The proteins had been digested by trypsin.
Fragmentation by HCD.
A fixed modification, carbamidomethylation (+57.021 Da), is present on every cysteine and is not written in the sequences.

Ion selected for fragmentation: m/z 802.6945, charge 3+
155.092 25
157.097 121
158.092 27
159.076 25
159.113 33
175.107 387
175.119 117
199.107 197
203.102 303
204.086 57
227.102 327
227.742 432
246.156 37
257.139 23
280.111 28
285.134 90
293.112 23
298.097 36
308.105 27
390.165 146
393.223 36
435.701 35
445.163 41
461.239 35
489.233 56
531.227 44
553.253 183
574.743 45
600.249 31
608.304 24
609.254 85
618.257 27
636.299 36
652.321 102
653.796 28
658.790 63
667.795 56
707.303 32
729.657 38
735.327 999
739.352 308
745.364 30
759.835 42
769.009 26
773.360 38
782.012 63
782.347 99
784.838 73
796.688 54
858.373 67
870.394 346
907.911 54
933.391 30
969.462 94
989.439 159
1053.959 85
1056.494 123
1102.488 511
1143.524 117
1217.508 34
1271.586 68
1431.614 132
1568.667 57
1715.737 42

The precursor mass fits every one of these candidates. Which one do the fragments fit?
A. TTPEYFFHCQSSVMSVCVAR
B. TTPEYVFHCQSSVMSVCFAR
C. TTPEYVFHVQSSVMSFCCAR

TTPEYVFHCQSSVMSVCFAR, option B. Count of matched b and y ions: 10 for A, 23 for B and 12 for C.

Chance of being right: 0.99
Peak annotations: 175.119: y1 | 246.156: y2 | 393.223: y3 | 553.253: y4 | 652.321: y5 | 739.352: y6 | 870.394: y7 | 435.701: y7^2 | 969.462: y8 | 1056.494: y9 | 1143.524: y10 | 1271.586: y11 | 636.299: y11^2 | 1431.614: y12 | 1568.667: y13 | 784.838: y13^2 | 1715.737: y14 | 858.373: y14^2 | 907.911: y15^2 | 989.439: y16^2 | 1053.959: y17^2 | 1102.488: y18^2 | 735.327: y18^3 | 769.009: y19^3 | 203.102: b2 | 158.092: y1-NH3 | 707.303: y12-H2O^2 | 759.835: b13-H2O^2 | 175.107: a2 | 796.688: p-H2O^3 | 199.107: internal-TP | 227.102: internal-PE | 257.139: internal-FH-CO | 280.111: internal-CF-CO | 285.134: internal-FH | 293.112: internal-EY | 298.097: internal-HC | 308.105: internal-CF | 390.165: internal-PEY | 445.163: internal-FHC | 489.233: internal-PEYV | 773.360: internal-PEYVFH